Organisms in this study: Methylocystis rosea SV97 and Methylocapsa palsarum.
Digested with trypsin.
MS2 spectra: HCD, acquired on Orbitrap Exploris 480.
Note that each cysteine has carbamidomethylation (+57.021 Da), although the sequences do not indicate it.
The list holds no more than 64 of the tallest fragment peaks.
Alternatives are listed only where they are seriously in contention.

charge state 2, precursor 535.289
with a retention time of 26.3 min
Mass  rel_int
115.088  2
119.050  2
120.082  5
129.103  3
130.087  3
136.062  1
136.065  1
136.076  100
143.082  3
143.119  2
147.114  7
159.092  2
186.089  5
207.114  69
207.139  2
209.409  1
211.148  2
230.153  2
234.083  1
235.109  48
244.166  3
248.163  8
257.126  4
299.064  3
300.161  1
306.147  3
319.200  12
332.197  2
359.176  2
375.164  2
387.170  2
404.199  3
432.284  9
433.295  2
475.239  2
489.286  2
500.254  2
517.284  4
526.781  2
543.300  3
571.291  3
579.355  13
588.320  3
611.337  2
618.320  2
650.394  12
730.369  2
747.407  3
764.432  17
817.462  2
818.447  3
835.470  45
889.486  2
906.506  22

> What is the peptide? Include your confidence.
YAANAFLATK (prob. 99%)

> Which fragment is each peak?
m/z 147.114: y1 +K
m/z 248.163: y2 +T
m/z 319.200: y3 +A
m/z 432.284: y4 +L
m/z 579.355: y5 +F
m/z 650.394: y6 +A
m/z 764.432: y7 +N
m/z 835.470: y8 +A
m/z 906.506: y9 +A
m/z 235.109: b2 +YA
m/z 306.147: b3 +A
m/z 129.103: y1-H2O
m/z 130.087: y1-NH3
m/z 230.153: y2-H2O
m/z 747.407: y7-NH3
m/z 817.462: y8-H2O
m/z 818.447: y8-NH3
m/z 889.486: y9-NH3
m/z 207.114: a2
m/z 526.781: parent-NH3(2+)
m/z 115.088: AA-CO internal
m/z 143.082: AA internal
m/z 186.089: AN internal
m/z 257.126: AAN internal
m/z 332.197: AFL internal
m/z 120.082: imm(F)
m/z 136.076: imm(Y)

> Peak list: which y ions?
y1, y2, y3, y4, y5, y6, y7, y8 and y9.